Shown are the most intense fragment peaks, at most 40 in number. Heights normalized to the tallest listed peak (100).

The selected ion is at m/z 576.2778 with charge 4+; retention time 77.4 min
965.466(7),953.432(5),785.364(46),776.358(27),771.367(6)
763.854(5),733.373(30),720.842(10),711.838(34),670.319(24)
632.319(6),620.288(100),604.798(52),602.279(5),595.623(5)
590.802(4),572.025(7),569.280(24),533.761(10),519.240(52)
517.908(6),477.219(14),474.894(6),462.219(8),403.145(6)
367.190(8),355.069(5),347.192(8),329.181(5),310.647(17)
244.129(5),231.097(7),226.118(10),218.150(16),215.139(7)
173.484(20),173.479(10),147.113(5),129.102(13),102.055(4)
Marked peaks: 147.11 -> y1 +K; 218.15 -> y2 +A; 347.19 -> y3 +E; 462.22 -> y4 +D; 519.24 -> y5 +G; 620.29 -> y6 +T; 310.65 -> y6²⁺; 733.37 -> y7 +I; 367.19 -> y7²⁺; 244.13 -> b2 +DK; 953.43 -> b9; 477.22 -> b9²⁺; 533.76 -> b10²⁺ +L; 569.28 -> b11²⁺ +A; 604.80 -> b12²⁺ +A; 670.32 -> b13²⁺ +M; 720.84 -> b14²⁺ +T; 785.36 -> b15²⁺ +E; 129.10 -> y1-H2O; 329.18 -> y3-H2O; 602.28 -> y6-H2O; 226.12 -> b2-H2O; 711.84 -> b14-H2O²⁺; 776.36 -> b15-H2O²⁺; 572.03 -> prec-NH3⁴⁺; 215.14 -> int. IT; 231.10 -> int. TE; 403.15 -> int. TGDE; 102.06 -> imm. E
Match: DKGGLSEEHLAAMTEITGDEAK, 99%
Modifications: none
Formula: C95H156N26O38S
Calculated monoisotopic mass: 2301.0795 Da
Precursor mass error: +1.1 ppm
Share of listed intensity explained: 87%
Bond coverage: 14 of 21
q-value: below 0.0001
Source protein: Nucleolar protein 56 (CHLRE_12g525200v5, A0A2K3D4E7)
Location: 221-242
Order taken from the database: D1-K2, G3-H9

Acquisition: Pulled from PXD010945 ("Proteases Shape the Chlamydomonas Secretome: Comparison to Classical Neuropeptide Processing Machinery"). The sample was sourced from Chlamydomonas reinhardtii. Conditions of this sample: material: soluble secretome of mating gametes; extract: SDS-PAGE gel slice, tryptic digest. Proteolytic enzyme: trypsin. Instrument: Orbitrap Fusion (fragmentation by HCD).